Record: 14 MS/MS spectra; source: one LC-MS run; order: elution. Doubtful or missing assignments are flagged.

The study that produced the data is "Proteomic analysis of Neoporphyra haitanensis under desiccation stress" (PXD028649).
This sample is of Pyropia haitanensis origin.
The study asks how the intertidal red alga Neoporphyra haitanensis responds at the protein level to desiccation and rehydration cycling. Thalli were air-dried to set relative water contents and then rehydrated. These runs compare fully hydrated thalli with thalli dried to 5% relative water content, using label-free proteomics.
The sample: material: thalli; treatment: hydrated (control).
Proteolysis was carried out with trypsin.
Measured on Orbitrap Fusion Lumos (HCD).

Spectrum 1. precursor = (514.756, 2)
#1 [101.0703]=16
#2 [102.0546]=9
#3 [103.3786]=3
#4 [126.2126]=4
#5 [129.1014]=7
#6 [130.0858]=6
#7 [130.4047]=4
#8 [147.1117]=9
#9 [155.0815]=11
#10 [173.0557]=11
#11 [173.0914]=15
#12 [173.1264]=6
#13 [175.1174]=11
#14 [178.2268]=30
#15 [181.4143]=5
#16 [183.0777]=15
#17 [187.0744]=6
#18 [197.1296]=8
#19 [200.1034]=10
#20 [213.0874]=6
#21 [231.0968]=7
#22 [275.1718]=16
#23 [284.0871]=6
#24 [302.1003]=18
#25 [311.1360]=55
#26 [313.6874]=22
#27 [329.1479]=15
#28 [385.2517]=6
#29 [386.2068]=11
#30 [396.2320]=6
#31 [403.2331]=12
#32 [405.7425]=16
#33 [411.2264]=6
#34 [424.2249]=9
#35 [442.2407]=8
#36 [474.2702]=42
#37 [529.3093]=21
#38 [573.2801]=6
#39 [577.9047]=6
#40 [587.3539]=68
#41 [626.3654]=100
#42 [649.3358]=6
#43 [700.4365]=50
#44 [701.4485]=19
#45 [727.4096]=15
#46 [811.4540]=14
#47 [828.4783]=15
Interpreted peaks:
- 175.1174: y1
- 385.2517: y3
- 529.3093: y5
- 626.3654: y6
- 313.6874: y6++
- 727.4096: y7
- 173.0557: b2
- 302.1003: b3
- 284.0871: b3-H2O
- 102.0546: immonium E
Putative peptide: DGETPGSPLR
Chance of being right: 90%

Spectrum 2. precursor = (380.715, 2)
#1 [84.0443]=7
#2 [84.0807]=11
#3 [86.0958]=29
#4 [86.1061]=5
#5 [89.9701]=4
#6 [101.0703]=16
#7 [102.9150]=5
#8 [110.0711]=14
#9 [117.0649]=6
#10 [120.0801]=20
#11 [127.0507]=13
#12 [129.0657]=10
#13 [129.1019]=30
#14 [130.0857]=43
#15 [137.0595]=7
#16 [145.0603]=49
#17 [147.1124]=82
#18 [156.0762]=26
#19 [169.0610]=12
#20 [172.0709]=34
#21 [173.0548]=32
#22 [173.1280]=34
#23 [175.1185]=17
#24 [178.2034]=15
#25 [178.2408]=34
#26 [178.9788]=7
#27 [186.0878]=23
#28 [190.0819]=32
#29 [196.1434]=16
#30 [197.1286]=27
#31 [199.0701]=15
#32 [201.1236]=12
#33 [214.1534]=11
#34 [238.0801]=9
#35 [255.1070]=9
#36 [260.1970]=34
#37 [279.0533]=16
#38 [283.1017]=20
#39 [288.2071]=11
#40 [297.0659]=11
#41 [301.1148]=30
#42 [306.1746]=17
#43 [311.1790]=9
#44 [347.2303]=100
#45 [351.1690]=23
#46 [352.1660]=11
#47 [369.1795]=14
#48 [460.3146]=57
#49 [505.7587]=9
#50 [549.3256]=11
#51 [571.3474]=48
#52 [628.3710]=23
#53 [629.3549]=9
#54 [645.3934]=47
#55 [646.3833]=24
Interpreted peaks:
- 147.1124: y1
- 260.1970: y2
- 460.3146: y4
- 646.3833: y6
- 172.0709: b2
- 301.1148: b3
- 129.1019: y1-H2O
- 130.0857: y1-NH3
- 571.3474: y5-H2O
- 628.3710: y6-H2O
- 629.3549: y6-NH3
- 283.1017: b3-H2O
- 84.0443: immonium E-H2O
- 84.0807: immonium K-NH3
- 86.0958: immonium L/I
Putative peptide: NGEVTIK
Chance of being right: 60%
Not ruled out: something unlisted, probability 40%

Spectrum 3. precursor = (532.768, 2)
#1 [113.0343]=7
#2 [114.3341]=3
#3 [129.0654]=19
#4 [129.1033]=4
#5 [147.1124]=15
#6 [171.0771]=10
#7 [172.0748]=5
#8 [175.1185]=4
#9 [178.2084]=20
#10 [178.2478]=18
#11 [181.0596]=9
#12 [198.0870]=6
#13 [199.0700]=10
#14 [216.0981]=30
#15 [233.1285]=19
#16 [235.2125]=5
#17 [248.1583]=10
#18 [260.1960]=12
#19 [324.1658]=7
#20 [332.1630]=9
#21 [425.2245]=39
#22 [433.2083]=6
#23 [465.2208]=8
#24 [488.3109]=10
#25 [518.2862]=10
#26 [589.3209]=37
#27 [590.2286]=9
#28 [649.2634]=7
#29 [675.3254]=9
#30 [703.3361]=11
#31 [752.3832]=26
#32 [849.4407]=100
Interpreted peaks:
- 147.1124: y1
- 260.1960: y2
- 518.2862: y4
- 589.3209: y5
- 752.3832: y6
- 849.4407: y7
- 425.2245: y7++
- 216.0981: b2
- 129.1033: y1-H2O
- 198.0870: b2-H2O
- 199.0700: b2-NH3
- 332.1630: internal PYA
- 703.3361: internal PYAEEL
Putative peptide: TNPYAEELK
Chance of being right: 98%

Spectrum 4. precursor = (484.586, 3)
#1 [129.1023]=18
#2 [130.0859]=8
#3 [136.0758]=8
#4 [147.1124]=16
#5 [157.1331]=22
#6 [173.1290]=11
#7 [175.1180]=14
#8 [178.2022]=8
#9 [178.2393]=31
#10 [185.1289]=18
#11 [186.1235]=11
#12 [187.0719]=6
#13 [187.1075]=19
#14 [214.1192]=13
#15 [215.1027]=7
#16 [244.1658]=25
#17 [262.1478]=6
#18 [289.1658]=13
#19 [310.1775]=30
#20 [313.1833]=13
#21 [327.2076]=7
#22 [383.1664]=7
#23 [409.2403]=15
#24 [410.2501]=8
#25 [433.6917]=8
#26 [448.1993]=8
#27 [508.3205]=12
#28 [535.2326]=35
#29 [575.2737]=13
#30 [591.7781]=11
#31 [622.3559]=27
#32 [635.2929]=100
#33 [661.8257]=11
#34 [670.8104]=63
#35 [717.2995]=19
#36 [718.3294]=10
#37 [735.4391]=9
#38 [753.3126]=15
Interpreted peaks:
- 147.1124: y1
- 310.1775: y2
- 409.2403: y3
- 508.3205: y4
- 622.3559: y5
- 735.4391: y6
- 717.2995: b6
- 129.1023: y1-H2O
- 130.0859: y1-NH3
- 136.0758: immonium Y
Putative peptide: NKDTEEINVVYK
Chance of being right: 98%

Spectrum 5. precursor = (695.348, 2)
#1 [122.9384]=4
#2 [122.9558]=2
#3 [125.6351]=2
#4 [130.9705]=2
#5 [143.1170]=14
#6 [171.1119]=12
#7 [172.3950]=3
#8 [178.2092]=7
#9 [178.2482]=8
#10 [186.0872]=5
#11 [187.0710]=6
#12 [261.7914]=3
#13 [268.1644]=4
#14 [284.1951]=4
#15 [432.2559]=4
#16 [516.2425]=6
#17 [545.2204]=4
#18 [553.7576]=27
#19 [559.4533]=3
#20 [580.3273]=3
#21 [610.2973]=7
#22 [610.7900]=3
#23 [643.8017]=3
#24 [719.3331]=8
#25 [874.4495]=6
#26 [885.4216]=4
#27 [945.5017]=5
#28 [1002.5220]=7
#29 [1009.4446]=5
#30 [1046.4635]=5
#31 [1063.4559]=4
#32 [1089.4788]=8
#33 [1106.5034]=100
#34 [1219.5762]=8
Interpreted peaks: none made
Putative peptide: none found

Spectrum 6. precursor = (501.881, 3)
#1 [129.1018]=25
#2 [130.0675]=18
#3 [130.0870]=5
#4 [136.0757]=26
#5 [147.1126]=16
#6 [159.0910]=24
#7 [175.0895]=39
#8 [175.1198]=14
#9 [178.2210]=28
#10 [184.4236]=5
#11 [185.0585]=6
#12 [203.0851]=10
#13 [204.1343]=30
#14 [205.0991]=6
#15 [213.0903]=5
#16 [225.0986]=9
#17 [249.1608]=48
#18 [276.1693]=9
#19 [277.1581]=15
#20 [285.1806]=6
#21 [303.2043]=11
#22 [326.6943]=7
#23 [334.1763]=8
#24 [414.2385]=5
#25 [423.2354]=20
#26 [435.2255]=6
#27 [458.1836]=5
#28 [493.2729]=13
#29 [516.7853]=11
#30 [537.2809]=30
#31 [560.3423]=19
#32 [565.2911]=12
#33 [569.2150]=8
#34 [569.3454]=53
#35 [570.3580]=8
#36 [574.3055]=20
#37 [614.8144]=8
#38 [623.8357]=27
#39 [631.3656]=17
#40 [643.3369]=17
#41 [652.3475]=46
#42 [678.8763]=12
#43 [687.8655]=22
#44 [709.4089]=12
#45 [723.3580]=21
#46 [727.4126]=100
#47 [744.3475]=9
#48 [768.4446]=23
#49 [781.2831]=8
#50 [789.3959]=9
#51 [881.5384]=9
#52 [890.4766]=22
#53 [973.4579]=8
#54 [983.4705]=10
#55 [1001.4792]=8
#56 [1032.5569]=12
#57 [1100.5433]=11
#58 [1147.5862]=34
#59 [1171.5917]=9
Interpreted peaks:
- 175.1198: y1
- 276.1693: y2
- 423.2354: y3
- 537.2809: y4
- 723.3580: y5
- 781.2831: b7
- 159.0910: immonium W
Putative peptide: DDSHNPDWNFTR
Chance of being right: 90%

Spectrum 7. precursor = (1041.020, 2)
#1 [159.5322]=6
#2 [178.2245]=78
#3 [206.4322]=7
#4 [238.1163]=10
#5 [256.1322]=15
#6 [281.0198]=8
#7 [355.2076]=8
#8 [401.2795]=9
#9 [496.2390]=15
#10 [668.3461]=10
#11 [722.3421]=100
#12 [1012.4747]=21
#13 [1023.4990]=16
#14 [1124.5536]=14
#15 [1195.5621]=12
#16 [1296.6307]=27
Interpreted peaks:
- 496.2390: y4
- 722.3421: y6
- 1023.4990: y9
- 1124.5536: y10
- 1195.5621: y11
- 1296.6307: y12
- 256.1322: b3
- 238.1163: b3-H2O
Putative peptide: GPTVTETVTATTTVPEGEYK
Chance of being right: 90%

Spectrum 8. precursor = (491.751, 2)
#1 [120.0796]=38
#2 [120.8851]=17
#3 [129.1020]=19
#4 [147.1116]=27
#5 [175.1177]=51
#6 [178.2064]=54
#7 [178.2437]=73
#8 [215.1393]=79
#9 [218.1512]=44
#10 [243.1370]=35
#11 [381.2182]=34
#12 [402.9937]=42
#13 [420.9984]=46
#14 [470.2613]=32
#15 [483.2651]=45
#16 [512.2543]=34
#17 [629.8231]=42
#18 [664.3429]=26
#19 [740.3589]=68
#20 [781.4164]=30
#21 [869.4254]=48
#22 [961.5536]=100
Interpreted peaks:
- 147.1116: y1
- 218.1512: y2
- 381.2182: y3
- 512.2543: y4
- 740.3589: y6
- 243.1370: b2
- 129.1020: y1-H2O
- 215.1393: a2
Putative peptide: IELDMYAK
Chance of being right: 95%

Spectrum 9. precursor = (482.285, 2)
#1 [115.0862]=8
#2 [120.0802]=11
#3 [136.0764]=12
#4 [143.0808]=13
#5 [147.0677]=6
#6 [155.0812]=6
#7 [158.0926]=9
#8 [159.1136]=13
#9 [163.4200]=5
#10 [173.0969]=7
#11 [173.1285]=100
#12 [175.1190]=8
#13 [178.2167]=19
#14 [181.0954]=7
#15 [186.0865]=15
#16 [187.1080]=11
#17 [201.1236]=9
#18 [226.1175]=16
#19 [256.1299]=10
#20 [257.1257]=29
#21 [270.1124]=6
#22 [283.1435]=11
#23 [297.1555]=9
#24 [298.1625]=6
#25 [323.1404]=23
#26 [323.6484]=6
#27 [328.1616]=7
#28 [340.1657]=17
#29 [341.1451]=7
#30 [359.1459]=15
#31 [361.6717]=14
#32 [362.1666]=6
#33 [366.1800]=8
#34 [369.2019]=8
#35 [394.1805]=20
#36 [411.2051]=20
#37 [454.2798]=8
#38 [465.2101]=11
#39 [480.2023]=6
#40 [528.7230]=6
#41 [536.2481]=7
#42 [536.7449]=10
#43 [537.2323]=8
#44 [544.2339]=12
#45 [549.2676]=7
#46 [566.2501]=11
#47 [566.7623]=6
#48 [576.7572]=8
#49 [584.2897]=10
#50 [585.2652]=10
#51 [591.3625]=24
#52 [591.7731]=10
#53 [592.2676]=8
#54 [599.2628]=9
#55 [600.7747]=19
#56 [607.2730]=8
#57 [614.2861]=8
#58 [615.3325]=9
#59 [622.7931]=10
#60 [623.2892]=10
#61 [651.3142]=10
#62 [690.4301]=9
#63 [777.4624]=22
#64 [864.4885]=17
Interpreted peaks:
- 175.1190: y1
- 591.3625: y5
- 690.4301: y6
- 777.4624: y7
- 864.4885: y8
- 187.1080: b2
- 158.0926: y1-NH3
- 256.1299: b3-H2O
- 159.1136: a2
- 120.0802: immonium F
Putative peptide: VSSVGLFVR
Chance of being right: 90%

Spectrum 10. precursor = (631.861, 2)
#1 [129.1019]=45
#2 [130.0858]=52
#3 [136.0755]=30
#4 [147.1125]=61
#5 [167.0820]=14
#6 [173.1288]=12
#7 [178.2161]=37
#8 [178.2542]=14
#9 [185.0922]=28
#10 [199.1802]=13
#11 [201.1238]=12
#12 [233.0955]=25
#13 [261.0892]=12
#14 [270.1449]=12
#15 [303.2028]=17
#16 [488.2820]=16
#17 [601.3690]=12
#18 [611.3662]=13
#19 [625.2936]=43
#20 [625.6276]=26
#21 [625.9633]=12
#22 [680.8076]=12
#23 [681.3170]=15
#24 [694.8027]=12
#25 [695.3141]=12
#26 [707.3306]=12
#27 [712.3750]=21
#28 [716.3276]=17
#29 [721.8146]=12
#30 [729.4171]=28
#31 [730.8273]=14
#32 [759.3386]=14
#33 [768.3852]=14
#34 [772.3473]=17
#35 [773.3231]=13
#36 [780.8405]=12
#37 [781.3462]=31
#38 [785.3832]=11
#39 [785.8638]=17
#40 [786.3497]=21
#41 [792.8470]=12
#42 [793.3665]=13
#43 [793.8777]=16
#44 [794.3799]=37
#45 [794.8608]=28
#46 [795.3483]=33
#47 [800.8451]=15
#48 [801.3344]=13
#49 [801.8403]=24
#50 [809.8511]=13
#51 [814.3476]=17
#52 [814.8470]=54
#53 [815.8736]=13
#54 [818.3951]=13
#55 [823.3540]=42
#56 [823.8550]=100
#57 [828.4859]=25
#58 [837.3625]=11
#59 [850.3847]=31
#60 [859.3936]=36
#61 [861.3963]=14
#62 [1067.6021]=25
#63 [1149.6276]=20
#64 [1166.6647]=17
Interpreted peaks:
- 147.1125: y1
- 488.2820: y5
- 601.3690: y6
- 729.4171: y7
- 828.4859: y8
- 1149.6276: y11
- 201.1238: b2
- 129.1019: y1-H2O
- 130.0858: y1-NH3
- 270.1449: b3-H2O
- 173.1288: a2
Putative peptide: ISSFVQLAQAAK
Chance of being right: 98%

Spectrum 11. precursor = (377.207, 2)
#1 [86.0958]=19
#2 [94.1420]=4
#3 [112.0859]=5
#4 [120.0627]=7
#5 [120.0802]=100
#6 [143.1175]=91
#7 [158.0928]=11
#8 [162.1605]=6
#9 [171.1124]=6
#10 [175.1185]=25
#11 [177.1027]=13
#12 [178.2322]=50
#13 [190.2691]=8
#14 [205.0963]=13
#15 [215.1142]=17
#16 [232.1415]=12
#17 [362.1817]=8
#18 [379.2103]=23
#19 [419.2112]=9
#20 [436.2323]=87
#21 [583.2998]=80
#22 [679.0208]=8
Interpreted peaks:
- 175.1185: y1
- 232.1415: y2
- 379.2103: y3
- 436.2323: y4
- 583.2998: y5
- 171.1124: b2
- 158.0928: y1-NH3
- 215.1142: y2-NH3
- 362.1817: y3-NH3
- 143.1175: a2
- 177.1027: internal FG-CO
- 205.0963: internal FG
- 86.0958: immonium L/I
- 112.0859: immonium R-NH3
- 120.0802: immonium F
Putative peptide: GLFGFGR
Chance of being right: 90%

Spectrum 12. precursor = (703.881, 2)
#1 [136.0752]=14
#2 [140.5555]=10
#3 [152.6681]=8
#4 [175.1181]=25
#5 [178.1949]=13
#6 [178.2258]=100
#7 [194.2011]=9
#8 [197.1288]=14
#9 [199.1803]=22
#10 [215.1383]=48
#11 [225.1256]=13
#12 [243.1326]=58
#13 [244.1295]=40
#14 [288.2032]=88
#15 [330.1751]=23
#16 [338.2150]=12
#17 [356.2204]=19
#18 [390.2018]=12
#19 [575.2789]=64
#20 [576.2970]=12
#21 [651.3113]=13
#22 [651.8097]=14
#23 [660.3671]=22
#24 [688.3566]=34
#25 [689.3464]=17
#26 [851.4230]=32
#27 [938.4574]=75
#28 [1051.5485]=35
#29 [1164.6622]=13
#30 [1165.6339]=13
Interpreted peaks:
- 390.2018: y3
- 575.2789: y6
- 688.3566: y7
- 851.4230: y8
- 938.4574: y9
- 1051.5485: y10
- 243.1326: b2
- 356.2204: b3
- 244.1295: y2-H2O
- 225.1256: b2-H2O
- 215.1383: a2
- 136.0752: immonium Y
Putative peptide: ELLLSYIGGAQDK
Chance of being right: 99%

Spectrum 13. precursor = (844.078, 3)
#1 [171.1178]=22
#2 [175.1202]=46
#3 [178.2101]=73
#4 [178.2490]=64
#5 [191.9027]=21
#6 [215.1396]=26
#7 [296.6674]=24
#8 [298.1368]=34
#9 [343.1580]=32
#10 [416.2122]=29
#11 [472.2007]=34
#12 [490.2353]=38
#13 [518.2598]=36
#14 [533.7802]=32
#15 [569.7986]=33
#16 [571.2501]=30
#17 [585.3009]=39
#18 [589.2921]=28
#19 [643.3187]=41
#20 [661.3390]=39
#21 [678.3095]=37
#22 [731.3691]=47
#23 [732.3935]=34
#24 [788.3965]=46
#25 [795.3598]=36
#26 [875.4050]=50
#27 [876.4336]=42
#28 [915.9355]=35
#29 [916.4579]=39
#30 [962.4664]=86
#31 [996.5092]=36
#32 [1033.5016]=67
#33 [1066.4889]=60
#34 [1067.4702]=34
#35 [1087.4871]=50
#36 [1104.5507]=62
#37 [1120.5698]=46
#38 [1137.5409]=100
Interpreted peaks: none made
Putative peptide: no reliable match

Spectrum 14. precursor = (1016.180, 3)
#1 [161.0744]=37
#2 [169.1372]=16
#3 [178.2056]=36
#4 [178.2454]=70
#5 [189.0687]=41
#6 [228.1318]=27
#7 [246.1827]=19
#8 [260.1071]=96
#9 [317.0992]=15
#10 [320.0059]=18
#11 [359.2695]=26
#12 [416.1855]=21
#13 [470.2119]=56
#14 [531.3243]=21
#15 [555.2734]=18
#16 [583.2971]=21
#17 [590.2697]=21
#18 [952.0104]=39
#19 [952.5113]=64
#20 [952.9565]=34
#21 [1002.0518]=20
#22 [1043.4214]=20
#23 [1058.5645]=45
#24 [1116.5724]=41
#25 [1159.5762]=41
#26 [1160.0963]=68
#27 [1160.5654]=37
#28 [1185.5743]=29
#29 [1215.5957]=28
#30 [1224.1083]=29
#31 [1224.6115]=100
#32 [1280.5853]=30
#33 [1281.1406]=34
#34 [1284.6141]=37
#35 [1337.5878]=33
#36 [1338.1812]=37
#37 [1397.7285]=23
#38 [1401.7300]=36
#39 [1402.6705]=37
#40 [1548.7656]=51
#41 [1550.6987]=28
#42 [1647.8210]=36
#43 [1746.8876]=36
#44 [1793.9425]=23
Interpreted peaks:
- 246.1827: y2
- 359.2695: y3
- 1548.7656: y14
- 1647.8210: y15
- 1746.8876: y16
- 952.0104: y18++
- 1058.5645: y20++
- 1159.5762: y22++
- 1224.1083: y23++
- 189.0687: b2
- 260.1071: b3
- 1215.5957: y23-NH3++
- 470.2119: b5-NH3
- 583.2971: b6-NH3
- 1185.5743: b23-NH3++
- 161.0744: a2
- 952.5113: y18++ iso1
Putative peptide: GMALNLESDNVGVVVFGNDRDIAEGDLVK
Chance of being right: 90%